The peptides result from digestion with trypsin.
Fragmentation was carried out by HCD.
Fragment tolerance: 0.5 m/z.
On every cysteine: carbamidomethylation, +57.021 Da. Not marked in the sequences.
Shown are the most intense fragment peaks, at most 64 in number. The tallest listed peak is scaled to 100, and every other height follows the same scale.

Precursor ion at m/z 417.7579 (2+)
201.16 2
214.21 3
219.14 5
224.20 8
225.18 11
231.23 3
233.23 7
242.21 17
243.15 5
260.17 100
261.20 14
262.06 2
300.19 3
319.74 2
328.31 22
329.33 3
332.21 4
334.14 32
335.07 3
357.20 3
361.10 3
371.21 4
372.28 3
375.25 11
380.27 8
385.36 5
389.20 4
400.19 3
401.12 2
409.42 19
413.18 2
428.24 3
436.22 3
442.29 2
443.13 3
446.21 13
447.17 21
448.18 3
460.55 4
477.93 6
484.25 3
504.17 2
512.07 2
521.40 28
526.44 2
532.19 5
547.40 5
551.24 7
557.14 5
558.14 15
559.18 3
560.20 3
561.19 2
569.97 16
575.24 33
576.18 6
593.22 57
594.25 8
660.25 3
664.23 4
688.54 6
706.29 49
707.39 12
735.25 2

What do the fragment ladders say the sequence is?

The precursor is at m/z 417.7579, its charge is 2+, and its neutral mass is 833.501 Da.

y ions: C-terminus first, starting mass water plus a proton (19.018):
y2 260.17: +241.15 = a gap consistent with K/Q + L/I
y3 375.25: +115.08 = D
y4 446.21: +70.96 = A
y5 593.22: +147.01 = F
y6 706.29: +113.07 = L/I
Subtracting the last y ion from MH+: 128.22 = K/Q

For the b series, read from the N-terminus and start from a proton (1.007):
b2 242.21: +241.20 = a gap consistent with K/Q + L/I
b3 389.20: +146.99 = F
b? 575.24: +186.04 = a gap consistent with W, or A + D, or E + G, or S + V
Final b -> MH+ less water: 241.26 = a gap consistent with K/Q + L/I

From these steps alone: (K/Q)LFAD[241.15 Da]. L stands for leucine or isoleucine, which have the same mass.

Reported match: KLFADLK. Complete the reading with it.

241.15 Da is LK, whose residues add up to 241.179.
Total: 833.501 Da calculated, 833.501 Da from the precursor.

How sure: near certain, 99%
Fragment ions: 214.21 is a2+; 224.20 is b2-H2O+; 225.18 is b2-NH3+; 242.21 is b2+; 260.17 is y2+; 357.20 is y3-H2O+; 371.21 is b3-H2O+; 375.25 is y3+; 389.20 is b3+; 428.24 is y4-H2O+; 442.29 is b4-H2O+; 443.13 is b4-NH3+; 446.21 is y4+; 558.14 is b5-NH3+; 559.18 is b5-NH3+ 13C; 575.24 is b5+; 593.22 is y5+; 594.25 is y5+ 13C; 706.29 is y6+; 707.39 is y6+ 13C